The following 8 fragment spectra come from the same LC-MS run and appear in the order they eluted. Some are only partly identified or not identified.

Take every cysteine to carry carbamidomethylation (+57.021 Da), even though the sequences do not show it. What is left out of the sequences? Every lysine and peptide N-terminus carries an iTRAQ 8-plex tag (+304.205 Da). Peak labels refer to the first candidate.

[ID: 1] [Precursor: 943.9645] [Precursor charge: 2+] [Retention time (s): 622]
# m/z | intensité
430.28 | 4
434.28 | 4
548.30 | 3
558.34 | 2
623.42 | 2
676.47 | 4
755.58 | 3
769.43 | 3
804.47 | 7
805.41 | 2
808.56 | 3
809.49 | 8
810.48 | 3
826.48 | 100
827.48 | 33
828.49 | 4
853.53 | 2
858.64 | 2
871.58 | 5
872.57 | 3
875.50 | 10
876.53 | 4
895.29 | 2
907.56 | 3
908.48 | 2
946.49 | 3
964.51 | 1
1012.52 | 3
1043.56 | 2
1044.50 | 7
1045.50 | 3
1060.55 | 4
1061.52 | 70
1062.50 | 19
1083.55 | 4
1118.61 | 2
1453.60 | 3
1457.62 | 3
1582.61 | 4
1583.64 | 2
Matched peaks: y4 430.28; b1 434.28; b2 548.30; y5 558.34; b3 676.47; y7 769.43; b4 804.47; b4 iso1 805.41; y8-H2O 808.56; y8-NH3 809.49; y8-NH3 iso1 810.48; y8 826.48; y8 iso1 827.48; b5 875.50; b5 iso1 876.53; b6 946.49; y10 1012.52; b7-H2O 1043.56; b7-NH3 1044.50; b7-NH3 iso1 1045.50; b7 1061.52; b7 iso1 1062.50; y11 1083.55; b8 1118.61; y14 1453.60; b11 1457.62
Call: ENQQAAN(+0.98)GPNQPSAR (firm)

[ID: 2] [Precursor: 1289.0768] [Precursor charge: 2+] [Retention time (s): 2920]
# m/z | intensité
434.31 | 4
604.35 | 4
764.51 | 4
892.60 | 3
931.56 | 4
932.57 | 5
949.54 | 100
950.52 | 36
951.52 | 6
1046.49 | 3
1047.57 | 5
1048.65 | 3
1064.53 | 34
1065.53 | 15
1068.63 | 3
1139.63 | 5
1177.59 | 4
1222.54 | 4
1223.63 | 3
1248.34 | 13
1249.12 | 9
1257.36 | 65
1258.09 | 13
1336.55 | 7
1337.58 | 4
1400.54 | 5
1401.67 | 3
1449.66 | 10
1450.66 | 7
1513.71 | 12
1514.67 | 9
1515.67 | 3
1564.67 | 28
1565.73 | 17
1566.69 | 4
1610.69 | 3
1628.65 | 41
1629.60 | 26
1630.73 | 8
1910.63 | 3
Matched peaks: b1 434.31; b3 604.35; b4 764.51; y8 892.60; y9-H2O 931.56; y9-NH3 932.57; y9 949.54; y9 iso1 950.52; y10-H2O 1046.49; y10-NH3 1047.57; y10-NH3 iso1 1048.65; y10 1064.53; y10 iso1 1065.53; b7 1068.63; b8 1139.63; y11 1177.59; b10 1400.54; b10 iso1 1401.67; b11 1513.71; b11 iso1 1514.67; b12-H2O 1610.69; b12 1628.65; b12 iso1 1629.60
Call: EGICGSCAM(+15.99)NIN(+0.98)GGNTLACTR (good)

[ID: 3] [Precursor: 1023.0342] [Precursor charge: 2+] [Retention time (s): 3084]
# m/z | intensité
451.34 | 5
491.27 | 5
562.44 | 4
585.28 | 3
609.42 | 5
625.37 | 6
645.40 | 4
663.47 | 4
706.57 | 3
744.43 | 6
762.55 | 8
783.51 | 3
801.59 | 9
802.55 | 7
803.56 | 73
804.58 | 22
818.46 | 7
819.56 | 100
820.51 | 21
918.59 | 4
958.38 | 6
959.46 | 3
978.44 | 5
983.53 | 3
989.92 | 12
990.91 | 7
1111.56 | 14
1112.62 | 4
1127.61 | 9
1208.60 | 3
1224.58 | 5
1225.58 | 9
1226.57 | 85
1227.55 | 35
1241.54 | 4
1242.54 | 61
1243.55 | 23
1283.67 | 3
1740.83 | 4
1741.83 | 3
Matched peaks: y1 451.34; b2 491.27; b3 562.44; y3 609.42; b4-H2O 645.40; b4 663.47; y4 706.57; b5-H2O 744.43; b5 762.55; y5-H2O 801.59; y5 819.56; y5 iso1 820.51; b7-H2O 978.44; b8 1111.56; b8 iso1 1112.62; b9-H2O 1208.60; b9 1226.57; b9 iso1 1227.55; y9 1283.67
Call: GEATVSFDDP(+15.99)PSAK (tentative); alternatively GEATVSFDDPP(+15.99)SAK (speculative)
The site of the modification is ambiguous.

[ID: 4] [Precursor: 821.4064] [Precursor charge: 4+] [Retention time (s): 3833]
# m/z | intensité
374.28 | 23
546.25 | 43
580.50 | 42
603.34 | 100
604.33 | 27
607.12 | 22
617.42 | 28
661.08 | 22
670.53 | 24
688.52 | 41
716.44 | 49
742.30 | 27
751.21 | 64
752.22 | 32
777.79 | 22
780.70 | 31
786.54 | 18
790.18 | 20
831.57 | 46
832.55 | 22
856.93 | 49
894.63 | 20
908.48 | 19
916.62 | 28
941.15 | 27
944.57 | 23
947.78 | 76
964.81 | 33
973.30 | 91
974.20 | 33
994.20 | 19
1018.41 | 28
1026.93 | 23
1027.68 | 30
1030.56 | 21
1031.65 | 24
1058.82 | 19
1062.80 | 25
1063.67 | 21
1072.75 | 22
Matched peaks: y4 374.28; y6 546.25; y7 603.34; y7 iso1 604.33; b3 617.42; y15-H2O²⁺ 661.08; b4-H2O 670.53; b4 688.52; y8 716.44; b12²⁺ 751.21; y9 831.57; y9 iso1 832.55; b15²⁺ 908.48; b6 916.62; y10 944.57; b16²⁺ 973.30; y22²⁺ 1026.93; b7 1030.56; y23²⁺ 1062.80
Call: LQAALDNEAGGRPAM(+15.99)EPGNGS(-18.01)LDLGGDAAGR (speculative); alternatively LQAALDNEAGGRPAMEP(+15.99)GNGS(-18.01)LDLGGDAAGR (speculative); alternatively LQAALDNEAGGRP(+15.99)AMEPGNGS(-18.01)LDLGGDAAGR (speculative); alternatively LQAALDNEAGGRPAM(+15.99)E(-18.01)PGNGSLDLGGDAAGR (speculative)
The site of the modification is ambiguous.

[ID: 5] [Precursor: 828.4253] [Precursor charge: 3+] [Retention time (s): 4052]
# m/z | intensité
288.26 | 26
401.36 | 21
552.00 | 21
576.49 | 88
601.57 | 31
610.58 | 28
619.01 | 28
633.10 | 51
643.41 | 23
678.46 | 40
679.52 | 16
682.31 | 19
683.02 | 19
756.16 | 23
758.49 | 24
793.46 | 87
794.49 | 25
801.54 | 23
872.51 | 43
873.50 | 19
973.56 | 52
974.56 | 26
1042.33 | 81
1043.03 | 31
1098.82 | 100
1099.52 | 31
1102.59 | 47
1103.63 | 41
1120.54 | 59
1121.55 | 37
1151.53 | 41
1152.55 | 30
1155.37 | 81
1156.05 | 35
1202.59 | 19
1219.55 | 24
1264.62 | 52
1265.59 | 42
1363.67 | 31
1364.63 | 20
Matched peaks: y2 288.26; y3 401.36; y10-H2O²⁺ 552.00; y11²⁺ 610.58; y6 643.41; b10²⁺ 682.31; b11²⁺ 756.16; y7 758.49; y8 872.51; y8 iso1 873.50; y9 973.56; y9 iso1 974.56; b17²⁺ 1042.33; b18²⁺ 1098.82; y10 1120.54; y10 iso1 1121.55; b8 1151.53; b8 iso1 1152.55; b19²⁺ 1155.37; y11-NH3 1202.59; y11 1219.55; b9 1264.62; b9 iso1 1265.59; b10 1363.67; b10 iso1 1364.63
Call: MLLDPM(+31.99)GGIVM(+15.99)TNDGNAILR (speculative); alternatively M(+31.99)LLDPMGGIVM(+15.99)TNDGNAILR (speculative)
The site of the modification is ambiguous.

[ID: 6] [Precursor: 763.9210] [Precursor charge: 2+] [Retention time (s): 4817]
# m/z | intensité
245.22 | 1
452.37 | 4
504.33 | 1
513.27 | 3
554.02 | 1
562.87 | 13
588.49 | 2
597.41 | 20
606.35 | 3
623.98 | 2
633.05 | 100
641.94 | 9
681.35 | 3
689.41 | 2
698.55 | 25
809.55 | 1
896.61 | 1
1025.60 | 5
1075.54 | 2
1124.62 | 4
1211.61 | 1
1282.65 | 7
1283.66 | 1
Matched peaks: y2 245.22; b1 452.37; b3 681.35; b5 809.55; b6 896.61; b7 1025.60; b8 1124.62; b9 1211.61; b10 1282.65; b10 iso1 1283.66
Call: FTQAGSEVSALL (good)

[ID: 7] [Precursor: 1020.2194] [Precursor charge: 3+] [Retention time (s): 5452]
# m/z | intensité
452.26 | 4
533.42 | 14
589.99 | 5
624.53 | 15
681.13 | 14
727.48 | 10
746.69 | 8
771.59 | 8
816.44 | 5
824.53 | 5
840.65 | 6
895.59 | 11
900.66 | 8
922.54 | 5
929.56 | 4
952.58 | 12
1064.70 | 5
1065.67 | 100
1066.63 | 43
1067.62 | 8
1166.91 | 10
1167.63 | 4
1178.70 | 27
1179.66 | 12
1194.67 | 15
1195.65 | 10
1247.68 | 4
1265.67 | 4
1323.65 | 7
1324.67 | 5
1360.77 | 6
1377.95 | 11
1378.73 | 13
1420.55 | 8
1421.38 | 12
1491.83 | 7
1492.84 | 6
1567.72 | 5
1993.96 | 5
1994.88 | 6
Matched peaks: b1 452.26; y6²⁺ or b8²⁺ 533.42; b9²⁺ 589.99; b11-H2O²⁺ 681.13; y3 727.48; b12²⁺ 746.69; b5 824.53; y4 840.65; b6 895.59; b7 952.58; y6 or b8 1065.67; b19²⁺ 1166.91; b9 1178.70; b9 iso1 1179.66; y7 1194.67; y7 iso1 1195.65; b10 1265.67; y8 1323.65; y8 iso1 1324.67; b11-H2O 1360.77; b11 1378.73; b12 1491.83; b12 iso1 1492.84; y10 1567.72
Call: M(+15.99)ITSAAGIISLLDEEEPQLKEF (firm)

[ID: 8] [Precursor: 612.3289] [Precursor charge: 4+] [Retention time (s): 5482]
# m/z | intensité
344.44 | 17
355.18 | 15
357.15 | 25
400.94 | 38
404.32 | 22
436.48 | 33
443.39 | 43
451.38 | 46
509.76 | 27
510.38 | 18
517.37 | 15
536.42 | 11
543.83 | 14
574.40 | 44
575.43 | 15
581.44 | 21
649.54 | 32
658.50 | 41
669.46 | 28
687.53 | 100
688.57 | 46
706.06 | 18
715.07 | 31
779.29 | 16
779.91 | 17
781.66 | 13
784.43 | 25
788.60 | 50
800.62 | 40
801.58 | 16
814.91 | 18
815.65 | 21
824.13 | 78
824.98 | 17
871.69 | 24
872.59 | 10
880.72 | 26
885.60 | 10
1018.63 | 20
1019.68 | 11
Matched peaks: b4²⁺ 344.44; b1 404.32; b6²⁺ 436.48; y4²⁺ 443.39; y1 451.38; b2 517.37; y6²⁺ 536.42; b3 574.40; b3 iso1 575.43; y8²⁺ 658.50; y2 669.46; b4 687.53; y9-H2O²⁺ 706.06; y9²⁺ 715.07; b12²⁺ 781.66; y3 784.43; y10²⁺ 788.60; b5 800.62; b5 iso1 801.58; y11-H2O²⁺ 814.91; y11²⁺ 824.13; b6 871.69; b6 iso1 872.59; y12²⁺ or b14-H2O²⁺ 880.72; y4 885.60; b7 1018.63; b7 iso1 1019.68
Call: VLGILAM(+15.99)IDEGETDW(+31.99)K (good)

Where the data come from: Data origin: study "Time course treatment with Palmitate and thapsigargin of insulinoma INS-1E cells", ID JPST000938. The sample was obtained from Rattus rattus. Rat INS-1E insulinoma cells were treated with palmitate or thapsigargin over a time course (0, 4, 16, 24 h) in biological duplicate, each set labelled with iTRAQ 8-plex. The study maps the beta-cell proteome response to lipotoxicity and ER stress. Experimental condition: material: INS-1E insulinoma cells; strain: INS-1E. Digest: trypsin. The measurements used LTQ Orbitrap Velos as the mass spectrometer and CID for fragmentation. Fragment masses are of low resolution, good to about 0.5 m/z.